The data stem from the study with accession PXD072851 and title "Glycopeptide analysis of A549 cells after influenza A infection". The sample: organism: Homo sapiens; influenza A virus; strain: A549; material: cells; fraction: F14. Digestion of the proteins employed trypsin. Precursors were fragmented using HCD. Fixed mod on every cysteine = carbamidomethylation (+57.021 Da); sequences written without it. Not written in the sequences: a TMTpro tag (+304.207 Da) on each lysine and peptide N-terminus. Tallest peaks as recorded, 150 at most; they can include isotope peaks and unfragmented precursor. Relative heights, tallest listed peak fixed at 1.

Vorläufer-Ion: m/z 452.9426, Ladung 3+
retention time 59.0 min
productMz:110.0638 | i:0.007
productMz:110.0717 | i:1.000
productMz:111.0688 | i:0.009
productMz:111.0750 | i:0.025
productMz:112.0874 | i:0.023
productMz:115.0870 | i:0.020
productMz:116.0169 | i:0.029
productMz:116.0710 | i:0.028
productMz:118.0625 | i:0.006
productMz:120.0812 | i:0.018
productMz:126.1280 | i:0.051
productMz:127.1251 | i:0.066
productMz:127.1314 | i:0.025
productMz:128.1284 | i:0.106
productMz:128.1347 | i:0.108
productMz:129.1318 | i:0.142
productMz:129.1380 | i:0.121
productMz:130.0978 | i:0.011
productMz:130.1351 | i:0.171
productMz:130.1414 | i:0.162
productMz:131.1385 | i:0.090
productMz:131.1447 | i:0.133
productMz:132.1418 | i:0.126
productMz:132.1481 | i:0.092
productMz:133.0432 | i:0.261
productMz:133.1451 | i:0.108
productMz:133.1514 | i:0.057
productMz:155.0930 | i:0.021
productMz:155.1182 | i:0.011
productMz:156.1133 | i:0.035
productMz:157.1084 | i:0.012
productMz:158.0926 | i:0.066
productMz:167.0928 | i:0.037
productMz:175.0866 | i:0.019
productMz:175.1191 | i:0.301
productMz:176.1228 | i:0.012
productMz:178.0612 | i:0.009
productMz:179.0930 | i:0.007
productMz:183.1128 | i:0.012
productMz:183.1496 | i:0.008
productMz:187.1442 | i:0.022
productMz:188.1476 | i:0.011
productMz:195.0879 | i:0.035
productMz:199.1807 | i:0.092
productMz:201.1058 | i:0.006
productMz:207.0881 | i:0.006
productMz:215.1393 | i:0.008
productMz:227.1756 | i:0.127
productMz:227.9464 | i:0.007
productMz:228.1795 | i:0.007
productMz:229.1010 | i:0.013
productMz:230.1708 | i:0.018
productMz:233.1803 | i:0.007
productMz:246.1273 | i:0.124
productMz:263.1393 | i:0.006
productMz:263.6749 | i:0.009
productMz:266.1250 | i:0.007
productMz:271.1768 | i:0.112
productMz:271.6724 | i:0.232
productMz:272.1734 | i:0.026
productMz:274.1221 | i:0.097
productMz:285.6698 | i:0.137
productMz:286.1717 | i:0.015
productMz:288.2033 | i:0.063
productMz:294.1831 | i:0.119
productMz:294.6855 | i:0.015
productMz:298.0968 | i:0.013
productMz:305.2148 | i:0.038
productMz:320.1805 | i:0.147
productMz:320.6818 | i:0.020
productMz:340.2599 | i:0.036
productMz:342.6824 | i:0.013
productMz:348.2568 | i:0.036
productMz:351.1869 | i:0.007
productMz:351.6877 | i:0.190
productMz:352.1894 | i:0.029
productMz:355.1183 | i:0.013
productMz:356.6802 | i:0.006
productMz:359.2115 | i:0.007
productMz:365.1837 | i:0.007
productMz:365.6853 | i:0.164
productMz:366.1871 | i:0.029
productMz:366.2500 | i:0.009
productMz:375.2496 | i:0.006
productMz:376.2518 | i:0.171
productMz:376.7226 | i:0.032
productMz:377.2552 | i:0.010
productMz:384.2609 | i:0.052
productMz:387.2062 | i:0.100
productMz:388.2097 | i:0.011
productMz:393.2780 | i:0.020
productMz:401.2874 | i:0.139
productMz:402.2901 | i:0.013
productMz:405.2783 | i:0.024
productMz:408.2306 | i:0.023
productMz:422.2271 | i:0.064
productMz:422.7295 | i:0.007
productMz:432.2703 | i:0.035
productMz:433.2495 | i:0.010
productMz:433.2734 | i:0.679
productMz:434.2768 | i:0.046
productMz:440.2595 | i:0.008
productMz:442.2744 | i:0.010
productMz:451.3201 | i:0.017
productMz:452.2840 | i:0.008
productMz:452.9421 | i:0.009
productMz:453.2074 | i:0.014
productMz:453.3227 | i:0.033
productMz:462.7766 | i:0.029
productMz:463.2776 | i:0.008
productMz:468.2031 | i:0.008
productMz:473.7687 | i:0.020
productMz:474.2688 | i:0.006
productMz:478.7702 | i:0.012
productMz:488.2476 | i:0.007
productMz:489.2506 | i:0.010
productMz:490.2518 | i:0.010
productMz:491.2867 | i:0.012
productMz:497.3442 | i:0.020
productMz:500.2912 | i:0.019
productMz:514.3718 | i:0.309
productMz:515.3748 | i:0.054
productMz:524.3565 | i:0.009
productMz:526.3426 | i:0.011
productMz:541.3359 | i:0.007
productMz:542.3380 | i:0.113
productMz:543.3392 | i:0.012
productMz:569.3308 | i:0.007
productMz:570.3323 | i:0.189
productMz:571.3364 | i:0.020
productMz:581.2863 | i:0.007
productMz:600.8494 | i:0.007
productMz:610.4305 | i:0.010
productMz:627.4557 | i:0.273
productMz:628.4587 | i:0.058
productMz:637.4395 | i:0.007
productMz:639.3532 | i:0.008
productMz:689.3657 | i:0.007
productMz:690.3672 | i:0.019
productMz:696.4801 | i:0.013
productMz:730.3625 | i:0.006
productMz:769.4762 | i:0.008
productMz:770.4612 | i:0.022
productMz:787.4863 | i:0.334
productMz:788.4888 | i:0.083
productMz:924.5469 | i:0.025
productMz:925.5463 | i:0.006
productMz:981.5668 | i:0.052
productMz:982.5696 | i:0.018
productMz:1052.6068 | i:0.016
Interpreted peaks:
- y1 +R, 175.1191
- y2 +L, 288.2033
- y3 +L, 401.2874
- y4 +L, 514.3718
- y5 +L, 627.4557
- y6 +C, 787.4863
- y7 +H, 924.5469
- y7++, 462.7766
- y8 +G, 981.5668
- y8++, 491.2867
- b1 +A, 376.2518
- b2 +G, 433.2734
- b3 +H, 570.3323
- b3++, 285.6698
- b4 +C, 730.3625
- b4++, 365.6853
- b5++ +L, 422.2271
- b6++ +L, 478.7702
- y1-H2O, 157.1084
- y1-NH3, 158.0926
- y2-NH3, 271.1768
- y3-NH3, 384.2609
- y4-NH3, 497.3442
- y5-NH3, 610.4305
- y6-NH3, 770.4612
- b4-H2O++, 356.6802
- a1, 348.2568
- a2, 405.2783
- a3, 542.3380
- precursor+++, 452.9421
- int. GH-CO, 167.0928
- int. GH, 195.0879
- int. LL-CO, 199.1807
- int. LL, 227.1756
- int. CL-CO, 246.1273
- int. CL, 274.1221
- int. HC, 298.0968
- int. LLL, 340.2599
- int. GHC, 355.1183
- int. CLL, 387.2062
- int. GHCL, 468.2031
- int. CLLL, 500.2912
- H immonium, 110.0717
- R-NH3 immonium, 112.0874
- C(cam) immonium, 133.0432
- whole tag, 305.2148
- reporter, 126.1280
- reporter, 127.1251
- reporter, 127.1314
- reporter, 128.1284
- reporter, 128.1347
- reporter, 129.1318
- reporter, 129.1380
- reporter, 130.1351
- reporter, 130.1414
- reporter, 131.1385
- reporter, 131.1447
- reporter, 132.1418
- reporter, 132.1481
- reporter, 133.1451
- reporter, 133.1514
- H immonium 13C, 111.0750
- y1 13C, 176.1228
- int. LL 13C, 228.1795
- b3++ 13C, 286.1717
- b4++ 13C, 366.1871
- b1 13C, 377.2552
- int. CLL 13C, 388.2097
- y3 13C, 402.2901
- b5++ 13C, 422.7295
- b2 13C, 434.2768
- y7++ 13C, 463.2776
- y4 13C, 515.3748
- a3 13C, 543.3392
- b3 13C, 571.3364
- y5 13C, 628.4587
- y6 13C, 788.4888
- y7 13C, 925.5463
- y8 13C, 982.5696
Interpretation: AGHCLLLLR
Confidence in the match: 99%
Modified residues: only the fixed ones
Molecular formula: C54[13C]7H106N16[15N]2O14S
Calculated monoisotopic mass: 1355.8032 Da
Precursor error: +2.0 ppm
Bonds covered: 8 of 8
Protein's organism: Homo sapiens
Measured neutral mass: 1355.806 Da
Order not fixed by the main ion series: none